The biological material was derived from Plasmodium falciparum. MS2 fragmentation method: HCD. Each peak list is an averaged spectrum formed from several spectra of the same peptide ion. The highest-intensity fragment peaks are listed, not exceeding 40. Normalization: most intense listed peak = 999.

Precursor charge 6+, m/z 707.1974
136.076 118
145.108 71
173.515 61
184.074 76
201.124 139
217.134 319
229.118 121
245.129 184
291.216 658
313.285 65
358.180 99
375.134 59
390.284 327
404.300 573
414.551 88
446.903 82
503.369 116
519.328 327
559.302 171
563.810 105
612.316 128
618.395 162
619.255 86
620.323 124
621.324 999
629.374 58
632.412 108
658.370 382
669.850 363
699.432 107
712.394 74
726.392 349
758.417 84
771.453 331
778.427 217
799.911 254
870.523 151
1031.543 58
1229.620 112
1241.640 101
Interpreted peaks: 145.108 intact tag; 201.124 internal-DI-CO; 217.134 internal-PF-CO; 229.118 internal-DI; 245.129 internal-PF; 291.216 y1; 358.180 internal-PLM[Oxidation]; 375.134 internal-MQD; 404.300 y2; 414.551 b8+++; 446.903 b9+++; 519.328 y3; 563.810 b7++; 612.316 b8-H2O++; 619.255 internal-PFMQD; 621.324 b8++; 629.374 internal-K[iTRAQ4plex]IEN; 632.412 y4; 669.850 b9++; 726.392 b10++; 799.911 b11++; 1241.640 b8
First choice: [iTRAQ4plex]-HTK[iTRAQ4plex]IENDDPLM[Oxidation]PFMQDFEDIQK[iTRAQ4plex]DIEQLDIK[iTRAQ4plex] - moderate or [iTRAQ4plex]-HTK[iTRAQ4plex]IENDDPLMPFM[Oxidation]QDFEDIQK[iTRAQ4plex]DIEQLDIK[iTRAQ4plex] - very low
The fragments leave the site open.